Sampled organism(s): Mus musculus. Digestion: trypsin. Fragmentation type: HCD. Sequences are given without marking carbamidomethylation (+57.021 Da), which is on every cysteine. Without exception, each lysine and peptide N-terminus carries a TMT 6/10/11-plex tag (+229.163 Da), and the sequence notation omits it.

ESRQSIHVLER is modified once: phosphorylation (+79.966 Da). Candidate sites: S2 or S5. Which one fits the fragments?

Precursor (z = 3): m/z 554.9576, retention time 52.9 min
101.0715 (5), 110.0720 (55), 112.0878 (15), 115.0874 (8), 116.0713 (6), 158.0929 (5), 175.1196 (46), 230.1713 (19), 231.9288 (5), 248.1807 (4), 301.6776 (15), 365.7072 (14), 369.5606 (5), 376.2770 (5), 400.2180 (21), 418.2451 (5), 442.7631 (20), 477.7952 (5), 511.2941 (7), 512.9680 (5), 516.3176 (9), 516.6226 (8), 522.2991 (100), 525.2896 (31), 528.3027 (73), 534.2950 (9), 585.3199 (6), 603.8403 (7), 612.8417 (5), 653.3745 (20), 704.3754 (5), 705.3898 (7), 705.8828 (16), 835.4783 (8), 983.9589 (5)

S5 accounts for b_3++ at 301.6776 and b_4++ at 365.7072, which S2 cannot do. The modified residue is S5: ESRQS(+79.97)IHVLER.

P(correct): 99%
Peak labels: 101.07: Imm-Q; 110.07: Imm-H; 112.09: Imm-R-NH3; 158.09: y_1-NH3; 175.12: y_1; 230.17: tag ion; 301.68: b_3++; 365.71: b_4++; 400.22: y_3-NH3; 516.32: y_4; 522.30: precursor-H3PO4+++; 525.29: b_7-H3PO4++; 585.32: b_3-NH3; 603.84: y_10-H3PO4++; 653.37: y_5; 835.48: y_7-H3PO4